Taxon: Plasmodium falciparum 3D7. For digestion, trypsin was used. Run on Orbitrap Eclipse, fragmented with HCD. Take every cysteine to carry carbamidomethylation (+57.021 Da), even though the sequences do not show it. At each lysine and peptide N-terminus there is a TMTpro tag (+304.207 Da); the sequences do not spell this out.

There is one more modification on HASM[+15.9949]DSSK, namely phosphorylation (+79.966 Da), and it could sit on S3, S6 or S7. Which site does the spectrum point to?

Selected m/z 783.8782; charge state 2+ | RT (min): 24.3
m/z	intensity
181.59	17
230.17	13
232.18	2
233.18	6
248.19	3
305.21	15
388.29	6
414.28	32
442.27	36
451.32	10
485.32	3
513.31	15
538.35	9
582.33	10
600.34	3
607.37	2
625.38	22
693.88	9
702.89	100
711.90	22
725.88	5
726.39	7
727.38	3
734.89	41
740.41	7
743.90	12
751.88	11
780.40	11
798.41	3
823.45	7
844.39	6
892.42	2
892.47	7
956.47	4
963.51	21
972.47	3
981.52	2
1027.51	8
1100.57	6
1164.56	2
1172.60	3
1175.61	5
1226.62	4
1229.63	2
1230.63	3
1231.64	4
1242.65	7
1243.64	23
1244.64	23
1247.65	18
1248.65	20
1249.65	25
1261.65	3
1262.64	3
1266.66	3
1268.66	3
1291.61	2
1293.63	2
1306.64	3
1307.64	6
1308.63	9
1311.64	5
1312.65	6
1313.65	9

HAS[+79.9663]M[+15.9949]DSSK, with S3 as the site. On the basis of y3 at 625.38 and y4 at 740.41, the site that fits is S3, not S6. ion(s): y2 at 538.35, y3 at 625.38 and y4 at 740.41 | fits: S3 | does not fit: S7.

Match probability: 99%
Fragment ions: cleaved tag (305.21) | a1 (414.28) | b1 (442.27) | y1 (451.32) | a2 (485.32) | b2 (513.31) | y2 (538.35) | b3-H3PO4 (582.33) | y3-H2O (607.37) | y3 (625.38) | p-H3PO4(2+) (734.89) | y4 (740.41) | p-CH4SO(2+) (751.88) | y5-CH4SO (823.45) | b5-H3PO4 (844.39) | y6-H3PO4 (956.47) | y7-H3PO4 (1027.51)